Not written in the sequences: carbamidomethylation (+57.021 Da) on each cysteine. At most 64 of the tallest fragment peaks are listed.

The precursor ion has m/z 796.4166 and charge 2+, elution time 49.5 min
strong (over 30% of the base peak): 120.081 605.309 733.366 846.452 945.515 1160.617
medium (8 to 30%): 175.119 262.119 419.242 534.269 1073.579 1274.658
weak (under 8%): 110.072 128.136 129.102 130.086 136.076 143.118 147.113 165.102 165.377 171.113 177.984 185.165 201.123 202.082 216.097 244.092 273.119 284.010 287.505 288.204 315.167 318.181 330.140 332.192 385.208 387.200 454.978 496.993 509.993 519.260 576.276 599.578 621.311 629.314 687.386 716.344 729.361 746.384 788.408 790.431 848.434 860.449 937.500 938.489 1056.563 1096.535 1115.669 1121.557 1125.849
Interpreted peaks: 846.452 -> y7; 945.515 -> y8; 733.366 -> y6; 605.309 -> y5; 1160.617 -> y10; 120.081 -> imm(F); 1073.579 -> y9; 1274.658 -> y11; 419.242 -> y3; 534.269 -> y4; 175.119 -> y1; 262.119 -> int FN; 216.097 -> int SQ; 746.384 -> b7; 716.344 -> y6-NH3; 171.113 -> b2; 288.204 -> y2; 1056.563 -> y9-NH3; 315.167 -> int SQV; 729.361 -> b7-NH3; 629.314 -> b6-H2O; 318.181 -> b3; 143.118 -> a2; 519.260 -> b5; 330.140 -> int NSQ; 202.082 -> int NS
Proposed sequence: LGFNSQVLQADMLR
How sure: very strong
Lower-ranked matches: nothing close
Modifications: none | Molecular formula: C69H114N20O21S | Intensity explained: 76% | Cleavages seen: 12 of 13 | Species: Homo sapiens | Precursor neutral mass: 1590.819 Da

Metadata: Biological source: Homo sapiens. How were the ions fragmented? By HCD.